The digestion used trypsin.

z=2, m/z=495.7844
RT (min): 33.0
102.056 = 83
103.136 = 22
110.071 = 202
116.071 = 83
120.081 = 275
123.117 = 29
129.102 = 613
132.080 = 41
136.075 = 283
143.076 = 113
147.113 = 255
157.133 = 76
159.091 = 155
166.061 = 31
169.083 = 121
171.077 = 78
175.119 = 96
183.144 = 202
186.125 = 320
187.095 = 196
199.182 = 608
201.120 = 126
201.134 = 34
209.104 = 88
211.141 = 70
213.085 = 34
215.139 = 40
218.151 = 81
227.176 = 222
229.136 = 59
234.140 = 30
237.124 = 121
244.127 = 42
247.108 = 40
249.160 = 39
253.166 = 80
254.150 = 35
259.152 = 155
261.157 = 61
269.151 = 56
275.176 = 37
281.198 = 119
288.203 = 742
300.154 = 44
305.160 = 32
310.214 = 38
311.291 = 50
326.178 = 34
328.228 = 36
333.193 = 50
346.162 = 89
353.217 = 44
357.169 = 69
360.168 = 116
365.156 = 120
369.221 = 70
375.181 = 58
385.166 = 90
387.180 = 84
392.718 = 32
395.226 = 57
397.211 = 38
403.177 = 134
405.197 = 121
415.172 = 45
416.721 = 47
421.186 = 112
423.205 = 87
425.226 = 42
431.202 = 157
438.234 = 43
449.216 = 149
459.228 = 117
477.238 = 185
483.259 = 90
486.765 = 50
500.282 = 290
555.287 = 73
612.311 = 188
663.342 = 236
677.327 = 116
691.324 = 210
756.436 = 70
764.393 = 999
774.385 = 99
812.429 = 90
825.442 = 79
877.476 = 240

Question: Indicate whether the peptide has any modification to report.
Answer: No, there is none to report.

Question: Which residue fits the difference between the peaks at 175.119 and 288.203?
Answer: The difference is 113.084, which corresponds to leucine or isoleucine (L/I), residue mass 113.084.

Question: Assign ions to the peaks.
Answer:
ion	m/z
y1 +R	175.12
y2 +I	288.20
y4 +DP	500.28
y5 +Y	663.34
y6 +T	764.39
y7 +L	877.48
b2 +LL	227.18
y4-NH3	483.26
b3-H2O	310.21
a2	199.18
imm(Y)	136.08

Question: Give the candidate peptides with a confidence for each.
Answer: LLTYDPIR [probable]

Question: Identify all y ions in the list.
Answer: y1, y2, y4, y5, y6 and y7.